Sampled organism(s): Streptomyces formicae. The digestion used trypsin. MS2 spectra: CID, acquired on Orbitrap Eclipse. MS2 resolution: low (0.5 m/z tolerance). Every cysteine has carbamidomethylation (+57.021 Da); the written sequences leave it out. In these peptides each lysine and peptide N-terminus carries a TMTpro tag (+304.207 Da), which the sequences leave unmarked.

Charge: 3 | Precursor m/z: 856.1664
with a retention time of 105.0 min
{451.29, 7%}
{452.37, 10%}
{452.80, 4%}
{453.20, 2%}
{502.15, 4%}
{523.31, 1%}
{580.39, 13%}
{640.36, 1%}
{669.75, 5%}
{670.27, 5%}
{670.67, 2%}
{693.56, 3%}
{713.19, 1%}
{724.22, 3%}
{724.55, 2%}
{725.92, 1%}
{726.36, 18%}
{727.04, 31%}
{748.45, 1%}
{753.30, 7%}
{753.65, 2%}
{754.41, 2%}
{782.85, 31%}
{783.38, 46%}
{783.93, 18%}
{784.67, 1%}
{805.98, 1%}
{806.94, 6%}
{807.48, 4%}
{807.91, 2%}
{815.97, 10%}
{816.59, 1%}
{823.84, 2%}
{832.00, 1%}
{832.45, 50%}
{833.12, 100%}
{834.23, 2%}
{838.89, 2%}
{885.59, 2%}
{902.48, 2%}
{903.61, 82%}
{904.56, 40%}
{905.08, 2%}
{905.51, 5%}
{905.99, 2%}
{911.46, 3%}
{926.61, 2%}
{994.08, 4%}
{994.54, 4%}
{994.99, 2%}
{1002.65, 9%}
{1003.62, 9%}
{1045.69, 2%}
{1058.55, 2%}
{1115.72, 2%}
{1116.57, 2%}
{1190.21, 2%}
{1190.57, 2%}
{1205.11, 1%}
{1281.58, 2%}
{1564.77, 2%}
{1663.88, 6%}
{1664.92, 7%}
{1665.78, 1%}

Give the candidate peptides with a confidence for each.
STM[Oxidation]LPGTCLGLLVPILEK - 99%

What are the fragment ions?
451.29 = y1+; 580.39 = y2+; 693.56 = y3+; 903.61 = y5+; 452.37 = y5++; 1002.65 = y6+; 1115.72 = y7+; 640.36 = b3+; 753.30 = b4+; 669.75 = b10++; 726.36 = b11++; 1564.77 = b12+; 783.38 = b12++; 1663.88 = b13+; 994.54 = b16++; 832.45 = b13++ or b5-H2O+; 904.56 = y5+ isotope; 1116.57 = y7+ isotope; 1664.92 = b13+ isotope

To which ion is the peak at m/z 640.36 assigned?
The m/z 640.36 peak is b3+, meaning the first 3 residues (STM), charge 1+.

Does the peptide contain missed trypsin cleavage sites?
The peptide contains none.

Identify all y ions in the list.
y1, y2, y3, y5, y6 and y7.

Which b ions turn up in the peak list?
b3, b4, b10, b11, b12, b13 and b16.